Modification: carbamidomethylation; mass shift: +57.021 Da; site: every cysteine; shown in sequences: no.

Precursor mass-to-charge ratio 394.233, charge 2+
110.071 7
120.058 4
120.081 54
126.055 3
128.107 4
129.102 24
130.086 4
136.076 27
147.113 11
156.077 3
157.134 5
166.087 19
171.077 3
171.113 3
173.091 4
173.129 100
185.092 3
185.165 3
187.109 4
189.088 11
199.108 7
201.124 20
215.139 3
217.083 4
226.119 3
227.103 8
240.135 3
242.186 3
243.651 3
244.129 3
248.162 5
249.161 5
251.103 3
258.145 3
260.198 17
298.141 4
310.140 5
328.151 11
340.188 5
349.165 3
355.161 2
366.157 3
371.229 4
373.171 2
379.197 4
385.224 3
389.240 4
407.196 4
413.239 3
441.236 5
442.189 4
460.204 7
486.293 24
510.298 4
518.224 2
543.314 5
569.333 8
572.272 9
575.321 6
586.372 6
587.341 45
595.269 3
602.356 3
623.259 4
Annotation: 147.113 -> y1, 260.198 -> y2, 389.240 -> y3, 486.293 -> y4, 243.651 -> y4++, 587.341 -> y5, 201.124 -> b2, 129.102 -> y1-H2O, 130.086 -> y1-NH3, 242.186 -> y2-H2O, 371.229 -> y3-H2O, 569.333 -> y5-H2O, 173.129 -> a2, 385.224 -> prec-H2O++, 171.113 -> TP-CO internal, 199.108 -> TP internal, 215.139 -> IT internal, 227.103 -> PE internal, 310.140 -> TPE-H2O internal, 328.151 -> TPE internal, 340.188 -> PEL internal, 441.236 -> ITPE internal
Call: SITPELK
Confidence in the match: near certain, 99%
Modifications: none | Intensity explained: 55% | Bonds covered: 5 of 6 | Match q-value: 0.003 | Source protein: Solute carrier organic anion transporter family member (slco1d1, A0A8M9PU70) | Residues: 558-564 | Species: Danio rerio | Stretches of unproven order: S1-I2

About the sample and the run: Sample: Danio rerio. Zebrafish carrying CRISPR knockout alleles of naa80, the actin N-terminal acetyltransferase, were used to test whether Naa80 acetylates actins in vivo. Skeletal muscle, heart and gut from wild-type, heterozygous and homozygous (two allele) adult fish were analysed by shotgun proteomics to read actin N-terminal acetylation status. The proteins had been digested by trypsin. The instrument was Orbitrap Exploris 480, and the fragmentation method was HCD.